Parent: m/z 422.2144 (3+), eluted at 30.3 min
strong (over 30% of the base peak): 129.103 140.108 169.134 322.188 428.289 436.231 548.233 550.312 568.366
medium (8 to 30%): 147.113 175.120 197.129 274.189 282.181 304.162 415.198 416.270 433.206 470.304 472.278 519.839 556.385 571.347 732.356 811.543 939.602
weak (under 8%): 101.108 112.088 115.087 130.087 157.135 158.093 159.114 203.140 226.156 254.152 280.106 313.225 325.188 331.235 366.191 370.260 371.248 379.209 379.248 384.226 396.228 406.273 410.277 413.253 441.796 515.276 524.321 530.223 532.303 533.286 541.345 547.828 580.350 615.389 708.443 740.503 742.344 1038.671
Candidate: K[Propionyl]HGGPK[Propionyl]DEER (confidence 0.90)
PTMs: propionylation on K1 and propionylation on K6
Elemental formula: C53H85N17O19
Monoisotopic mass: 1263.6208 Da
Precursor error: +0.5 ppm
Share of listed intensity explained: 30%
Cleavages seen: 8 of 9
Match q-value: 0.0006
From protein: Superoxide dismutase [Cu-Zn] (SOD1, P00441)
Position in protein: 71-80
Taxon: Homo sapiens
Neutral mass: 1263.621 Da
Order not fixed by the main ion series: K1-H2
Explained peaks: y4 548.233; b2 322.188; b4 436.231; y3 433.206; y2 304.162; y1 175.120; y3-H2O 415.198; y5 732.356; b3 379.209; b5-H2O 515.276; y4-H2O 530.223; a1 157.135; internal GGPK[Propionyl] 396.228; b5 533.286; y1-NH3 158.093; Imm-R-NH3 112.088

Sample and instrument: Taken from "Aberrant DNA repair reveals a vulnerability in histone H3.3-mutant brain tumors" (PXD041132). The biological source of the sample is Homo sapiens. The sample: strain: U2OS; material: cells (histone gel bands from total extract). The sample was digested using trypsin. MS instrument: Q Exactive HF | fragmentation: HCD.